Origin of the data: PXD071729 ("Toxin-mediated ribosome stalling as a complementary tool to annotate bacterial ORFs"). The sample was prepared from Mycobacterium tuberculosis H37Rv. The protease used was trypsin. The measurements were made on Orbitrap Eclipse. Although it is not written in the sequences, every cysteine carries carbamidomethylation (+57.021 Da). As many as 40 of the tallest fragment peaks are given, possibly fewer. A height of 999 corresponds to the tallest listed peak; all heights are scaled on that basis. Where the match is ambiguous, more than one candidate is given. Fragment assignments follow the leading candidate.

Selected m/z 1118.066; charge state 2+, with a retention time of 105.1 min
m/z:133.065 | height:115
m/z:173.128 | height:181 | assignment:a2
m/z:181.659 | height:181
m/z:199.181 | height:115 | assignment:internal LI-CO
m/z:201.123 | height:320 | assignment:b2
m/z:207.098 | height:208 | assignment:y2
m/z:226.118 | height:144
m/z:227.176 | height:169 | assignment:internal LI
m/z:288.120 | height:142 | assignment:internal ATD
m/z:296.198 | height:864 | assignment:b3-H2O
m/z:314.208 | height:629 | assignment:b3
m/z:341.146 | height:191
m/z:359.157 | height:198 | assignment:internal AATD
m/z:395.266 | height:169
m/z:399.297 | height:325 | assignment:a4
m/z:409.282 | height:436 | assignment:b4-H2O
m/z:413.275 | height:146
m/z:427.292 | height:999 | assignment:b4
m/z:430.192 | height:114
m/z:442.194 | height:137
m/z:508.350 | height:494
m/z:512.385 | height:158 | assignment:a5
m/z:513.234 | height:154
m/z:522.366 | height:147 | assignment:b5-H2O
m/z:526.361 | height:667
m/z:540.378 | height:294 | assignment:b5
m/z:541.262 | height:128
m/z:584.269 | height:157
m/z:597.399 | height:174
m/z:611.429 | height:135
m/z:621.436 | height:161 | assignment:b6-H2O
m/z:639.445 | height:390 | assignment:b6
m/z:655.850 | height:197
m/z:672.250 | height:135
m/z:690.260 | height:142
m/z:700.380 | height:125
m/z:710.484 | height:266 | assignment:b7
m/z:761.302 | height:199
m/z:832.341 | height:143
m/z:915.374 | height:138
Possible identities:
  ISLILVADEDSTAAATDAATVTS | 90%
Share of listed intensity explained: 59%
Bonds covered: 7 of 22
Protein match: Polyribonucleotide nucleotidyltransferase (pnp, P9WI57)
Residues: 730-752
Species: Mycobacterium tuberculosis